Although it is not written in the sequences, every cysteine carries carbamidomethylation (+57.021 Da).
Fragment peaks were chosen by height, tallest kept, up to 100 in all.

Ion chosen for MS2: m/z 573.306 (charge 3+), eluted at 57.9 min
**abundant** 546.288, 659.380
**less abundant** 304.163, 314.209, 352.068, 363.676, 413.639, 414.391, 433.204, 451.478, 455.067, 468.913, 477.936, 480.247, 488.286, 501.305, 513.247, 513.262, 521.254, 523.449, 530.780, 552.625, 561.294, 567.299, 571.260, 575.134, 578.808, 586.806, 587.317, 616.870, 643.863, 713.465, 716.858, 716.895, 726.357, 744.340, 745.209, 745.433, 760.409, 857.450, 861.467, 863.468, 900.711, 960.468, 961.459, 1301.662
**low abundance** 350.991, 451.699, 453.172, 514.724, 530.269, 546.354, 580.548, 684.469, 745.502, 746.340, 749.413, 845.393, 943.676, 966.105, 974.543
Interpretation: GKADTN(+0.98)GVITTLLEER
Est. probability: 80%
Fragment matches:
304.163 → y2
433.204 → y3
546.288 → y4
659.380 → y5
760.409 → y6
861.467 → y7
974.543 → y8
744.340 → b8
857.450 → b9
530.269 → b11^2
586.806 → b12^2
363.676 → b8-18^2
521.254 → b11-18^2
567.299 → prec-18^3
314.209 → internal-VIT

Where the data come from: Organism(s): Chlamydomonas reinhardtii. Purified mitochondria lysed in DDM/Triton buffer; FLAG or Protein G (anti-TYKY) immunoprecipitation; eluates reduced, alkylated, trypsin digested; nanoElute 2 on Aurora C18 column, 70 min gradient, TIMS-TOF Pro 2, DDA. Conditions of this sample: material: purified mitochondria; extract: immunoprecipitation eluate. Proteins were subjected to digestion with trypsin. The peptides were measured on Q Exactive.